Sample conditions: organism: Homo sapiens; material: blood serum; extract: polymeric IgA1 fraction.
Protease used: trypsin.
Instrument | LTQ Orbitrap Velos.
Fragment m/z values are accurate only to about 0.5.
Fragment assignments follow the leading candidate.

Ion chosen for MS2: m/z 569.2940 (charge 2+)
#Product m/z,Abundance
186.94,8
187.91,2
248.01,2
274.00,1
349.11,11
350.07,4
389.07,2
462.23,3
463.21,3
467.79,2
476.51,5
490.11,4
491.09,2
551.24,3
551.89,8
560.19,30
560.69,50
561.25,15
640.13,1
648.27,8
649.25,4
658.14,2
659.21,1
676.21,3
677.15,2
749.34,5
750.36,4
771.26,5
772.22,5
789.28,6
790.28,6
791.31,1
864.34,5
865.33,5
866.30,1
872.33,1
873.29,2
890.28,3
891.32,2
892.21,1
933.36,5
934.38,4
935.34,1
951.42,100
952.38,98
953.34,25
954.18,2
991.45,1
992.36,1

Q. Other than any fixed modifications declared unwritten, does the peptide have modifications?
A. No reportable modification.

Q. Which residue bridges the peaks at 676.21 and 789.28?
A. The distance between the peaks is 113.07, which fits the residue mass of leucine or isoleucine (L/I), 113.08.

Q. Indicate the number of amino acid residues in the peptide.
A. It has 10 residues.

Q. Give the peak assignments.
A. 349.11 is y3; 462.23 is y4; 648.27 is y5; 749.34 is y6; 864.34 is y7; 951.42 is y8; 186.94 is b2; 389.07 is b4; 490.11 is b5; 676.21 is b6; 789.28 is b7; 890.28 is b8; 933.36 is y8-H2O; 658.14 is b6-H2O; 771.26 is b7-H2O; 772.22 is b7-NH3; 872.33 is b8-H2O; 560.69 is p-H2O++; 350.07 is y3 M+1; 649.25 is y5 M+1

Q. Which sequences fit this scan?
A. SVSDTWITTK
Confidence in the match: 99%